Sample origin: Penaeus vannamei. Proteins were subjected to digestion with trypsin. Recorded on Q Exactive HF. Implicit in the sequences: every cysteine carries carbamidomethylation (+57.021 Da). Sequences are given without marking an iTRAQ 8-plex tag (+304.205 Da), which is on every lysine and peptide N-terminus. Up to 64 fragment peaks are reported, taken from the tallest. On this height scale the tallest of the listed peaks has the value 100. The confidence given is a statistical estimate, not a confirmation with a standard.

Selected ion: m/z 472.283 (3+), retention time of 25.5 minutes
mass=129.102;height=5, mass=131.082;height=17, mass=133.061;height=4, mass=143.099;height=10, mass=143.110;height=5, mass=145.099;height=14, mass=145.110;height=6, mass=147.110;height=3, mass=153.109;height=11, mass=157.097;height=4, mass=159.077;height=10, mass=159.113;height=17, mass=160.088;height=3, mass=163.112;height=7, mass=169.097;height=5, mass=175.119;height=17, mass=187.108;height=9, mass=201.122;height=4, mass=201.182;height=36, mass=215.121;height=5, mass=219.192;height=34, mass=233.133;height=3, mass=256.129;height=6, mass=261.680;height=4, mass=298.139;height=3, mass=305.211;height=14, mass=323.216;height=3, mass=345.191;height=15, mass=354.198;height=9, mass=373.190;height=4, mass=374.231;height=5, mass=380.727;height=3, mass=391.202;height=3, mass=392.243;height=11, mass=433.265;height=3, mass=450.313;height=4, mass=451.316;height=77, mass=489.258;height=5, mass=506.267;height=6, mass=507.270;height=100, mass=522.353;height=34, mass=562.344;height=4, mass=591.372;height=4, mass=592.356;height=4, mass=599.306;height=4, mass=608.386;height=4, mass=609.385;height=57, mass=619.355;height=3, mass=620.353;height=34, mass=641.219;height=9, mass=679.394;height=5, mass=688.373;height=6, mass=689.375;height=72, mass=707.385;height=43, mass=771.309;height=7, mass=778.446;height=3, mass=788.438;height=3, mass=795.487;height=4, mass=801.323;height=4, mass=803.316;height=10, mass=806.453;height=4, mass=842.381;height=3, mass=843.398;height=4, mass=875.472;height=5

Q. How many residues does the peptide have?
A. It contains 8 residues.

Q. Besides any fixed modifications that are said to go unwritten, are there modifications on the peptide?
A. No, none to report.

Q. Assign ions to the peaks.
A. 451.316 = y1 +K, 522.353 = y2 +A, 261.680 = y2^2, 609.385 = y3 +S, 795.487 = y5 +SV, 392.243 = b1 +S, 507.270 = b2 +D, 620.353 = b3 +I, 707.385 = b4 +S, 806.453 = b5 +V, 591.372 = y3-H2O, 489.258 = b2-H2O, 689.375 = b4-H2O, 788.438 = b5-H2O, 875.472 = b6-H2O, 592.356 = a3, 679.394 = a4, 131.082 = internal SA-CO, 159.077 = internal SA, 159.113 = internal SV-CO, 169.097 = internal SV-H2O, 187.108 = internal SV, 201.122 = internal IS, 305.211 = tag ion

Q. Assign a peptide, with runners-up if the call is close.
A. SDISVSAK [secure]

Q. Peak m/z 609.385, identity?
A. The ion y3 gives the peak at m/z 609.385; it corresponds to the last 3 residues (SAK), charge 1+.